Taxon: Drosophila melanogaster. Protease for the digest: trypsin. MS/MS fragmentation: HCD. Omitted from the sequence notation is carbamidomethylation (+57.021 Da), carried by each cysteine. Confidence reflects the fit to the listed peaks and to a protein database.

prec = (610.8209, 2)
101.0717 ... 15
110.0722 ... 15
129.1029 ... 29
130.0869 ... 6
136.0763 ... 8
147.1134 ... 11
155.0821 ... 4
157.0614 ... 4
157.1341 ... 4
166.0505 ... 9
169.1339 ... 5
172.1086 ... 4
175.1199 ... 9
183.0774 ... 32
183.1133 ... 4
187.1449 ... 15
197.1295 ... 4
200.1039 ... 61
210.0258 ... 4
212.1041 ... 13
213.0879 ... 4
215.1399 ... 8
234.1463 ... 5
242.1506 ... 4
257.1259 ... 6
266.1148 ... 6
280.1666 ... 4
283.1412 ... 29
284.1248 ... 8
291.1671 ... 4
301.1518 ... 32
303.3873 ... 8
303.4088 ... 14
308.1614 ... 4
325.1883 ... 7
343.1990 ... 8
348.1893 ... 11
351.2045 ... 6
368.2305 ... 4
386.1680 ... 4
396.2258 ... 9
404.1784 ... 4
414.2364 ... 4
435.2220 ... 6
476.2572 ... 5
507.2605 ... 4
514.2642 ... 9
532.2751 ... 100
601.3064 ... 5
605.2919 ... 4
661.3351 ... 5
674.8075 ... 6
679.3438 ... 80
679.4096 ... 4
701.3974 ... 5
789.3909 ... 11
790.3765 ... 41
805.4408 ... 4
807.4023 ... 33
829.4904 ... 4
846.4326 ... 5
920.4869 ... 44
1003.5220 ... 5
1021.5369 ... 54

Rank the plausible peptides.
AQTLQFPSGGSK
Conf.: 0.99

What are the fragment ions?
Imm-Q 101.0717
y1-H2O 129.1029
y1-NH3 130.0869
y1 147.1134
a2 172.1086
b2-NH3 183.0774
TL-CO internal 187.1449
TL-H2O internal 197.1295
b2 200.1039
TL internal 215.1399
y2 234.1463
LQ internal 242.1506
b3-H2O 283.1412
b3-NH3 284.1248
y3 291.1671
b3 301.1518
QTL-H2O internal 325.1883
QTL internal 343.1990
y4 348.1893
PSGGS internal 386.1680
b4-H2O 396.2258
b4 414.2364
y5 435.2220
y6-H2O 514.2642
y6 532.2751
y7-H2O 661.3351
y7 679.3438
y8-H2O 789.3909
y8-NH3 790.3765
y8 807.4023
y9 920.4869
y10-H2O 1003.5220
y10 1021.5369

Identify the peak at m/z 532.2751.
For m/z 532.2751, the assignment is y6: the last 6 residues (PSGGSK), charge 1+.

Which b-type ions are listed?
b2, b3 and b4.

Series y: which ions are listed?
y1, y2, y3, y4, y5, y6, y7, y8, y9 and y10.